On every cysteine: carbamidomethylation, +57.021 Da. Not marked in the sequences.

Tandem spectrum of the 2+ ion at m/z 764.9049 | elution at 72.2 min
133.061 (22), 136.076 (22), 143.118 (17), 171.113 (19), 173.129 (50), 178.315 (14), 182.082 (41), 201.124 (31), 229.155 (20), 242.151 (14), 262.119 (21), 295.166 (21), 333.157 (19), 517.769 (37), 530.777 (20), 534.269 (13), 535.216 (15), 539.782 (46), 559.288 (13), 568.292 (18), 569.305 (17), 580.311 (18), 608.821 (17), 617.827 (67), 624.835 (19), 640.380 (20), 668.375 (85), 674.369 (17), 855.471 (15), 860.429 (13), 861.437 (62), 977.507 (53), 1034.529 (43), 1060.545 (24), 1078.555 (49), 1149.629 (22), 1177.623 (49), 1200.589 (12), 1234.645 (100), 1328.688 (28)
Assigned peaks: 182.082 (y1); 295.166 (y2); 861.437 (y8); 1328.688 (y12); 201.124 (b2); 569.305 (b5); 668.375 (b6); 977.507 (b9); 1078.555 (b10); 539.782 (b10^2); 1177.623 (b11); 1234.645 (b12); 617.827 (b12^2); 674.369 (b13^2); 1060.545 (b10-H2O); 530.777 (b10-H2O^2); 580.311 (b11-H2O^2); 608.821 (b12-H2O^2); 173.129 (a2); 640.380 (a6); 1149.629 (a11); 143.118 (int GL-CO); 171.113 (int GL); 136.076 (imm Y)
Shortlist:
1) TVPRDVPPDTVGLY 0.99
Mods: none
Monoisotopic mass: 1527.7933 Da
Intensity explained: 74%
Bonds covered: 8 of 13
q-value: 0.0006
Source protein: Vasorin (VASN, Q6EMK4)
Position in protein: 45-58

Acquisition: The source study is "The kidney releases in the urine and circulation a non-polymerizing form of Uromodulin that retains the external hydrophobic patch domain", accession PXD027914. Sample from Homo sapiens. Sample details: method: Orbitrap Fusion Lumos, chymotrypsin digest, EThcD. Proteolytic enzyme: chymotrypsin. Precursor fragmentation: HCD.